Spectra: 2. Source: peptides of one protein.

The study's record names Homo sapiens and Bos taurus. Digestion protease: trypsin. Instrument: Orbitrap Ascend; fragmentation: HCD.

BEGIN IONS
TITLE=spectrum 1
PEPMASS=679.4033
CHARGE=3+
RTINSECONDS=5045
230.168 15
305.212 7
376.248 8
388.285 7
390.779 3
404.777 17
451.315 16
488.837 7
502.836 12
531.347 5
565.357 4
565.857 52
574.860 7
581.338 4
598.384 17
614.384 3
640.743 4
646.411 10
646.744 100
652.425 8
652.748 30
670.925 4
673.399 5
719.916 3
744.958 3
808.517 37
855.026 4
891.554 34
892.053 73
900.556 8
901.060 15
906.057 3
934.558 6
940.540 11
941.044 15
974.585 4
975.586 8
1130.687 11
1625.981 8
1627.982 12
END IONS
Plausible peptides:
- (+304.21)-AK(+304.21)PVGS(+79.97)PLFK(+304.21), 99%
Matched peaks: 305.212 -> cleaved tag, 376.248 -> b1, 404.777 -> b2++, 451.315 -> y1, 502.836 -> b4++, 531.347 -> b5++, 565.857 -> b6-H3PO4++, 598.384 -> y2, 614.384 -> b7-H3PO4++, 646.744 -> p-H3PO4+++, 670.925 -> b8-H3PO4++, 673.399 -> p-H2O+++, 719.916 -> b8++, 808.517 -> y4, 934.558 -> y6-H3PO4, 1130.687 -> y8-H3PO4

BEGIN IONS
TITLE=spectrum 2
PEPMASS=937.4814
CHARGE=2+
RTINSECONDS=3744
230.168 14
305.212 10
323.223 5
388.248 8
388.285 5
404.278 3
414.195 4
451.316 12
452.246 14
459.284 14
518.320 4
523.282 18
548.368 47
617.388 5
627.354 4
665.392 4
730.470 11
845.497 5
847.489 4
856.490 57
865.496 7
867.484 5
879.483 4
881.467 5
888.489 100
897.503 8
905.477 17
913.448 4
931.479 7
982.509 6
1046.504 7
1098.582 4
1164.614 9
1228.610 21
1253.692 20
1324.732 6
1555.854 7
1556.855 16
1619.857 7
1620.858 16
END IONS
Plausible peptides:
- (+304.21)-M(+15.99)APPVDDLS(+79.97)PK(+304.21), 99%
Matched peaks: 305.212 -> cleaved tag, 451.316 -> y1, 452.246 -> b1, 459.284 -> b2-CH4SO, 523.282 -> b2, 548.368 -> y2, 617.388 -> y3-H3PO4, 627.354 -> y9-H3PO4++, 730.470 -> y4-H3PO4, 845.497 -> y5-H3PO4, 867.484 -> b6-CH4SO, 888.489 -> p-H3PO4++, 905.477 -> p-CH4SO++, 931.479 -> b6, 982.509 -> b7-CH4SO, 1046.504 -> b7, 1228.610 -> b9-H3PO4, 1253.692 -> y9-H3PO4, 1324.732 -> y10-H3PO4

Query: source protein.
PHD finger protein 3 (PHF3, Q92576, Homo sapiens).